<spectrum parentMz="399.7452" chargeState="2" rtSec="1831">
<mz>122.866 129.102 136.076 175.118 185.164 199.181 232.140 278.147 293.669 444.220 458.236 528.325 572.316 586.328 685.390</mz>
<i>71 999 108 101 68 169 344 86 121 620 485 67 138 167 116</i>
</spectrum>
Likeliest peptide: LLKPDGR
Estimated probability: 0.99
Modified residues: none
Error: -0.1 ppm
Backbone bonds with an ion: 5 of 6
Protein: Methyltransferase OMS1, mitochondrial (OMS1, Q06668)
Species: Saccharomyces cerevisiae
Measured neutral mass: 797.476 Da
Stretches of unproven order: P4-D5
Assigned peaks:
175.118 → y1
199.181 → a2
232.140 → y2
278.147 → y5-NH3(2+)
444.220 → y4
572.316 → y5
685.390 → y6

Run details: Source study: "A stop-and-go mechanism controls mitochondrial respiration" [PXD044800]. The sample was obtained from Saccharomyces cerevisiae. Experimental condition: material: mitochondria. Protein cleavage by trypsin. Spectrometer: Orbitrap Exploris 480.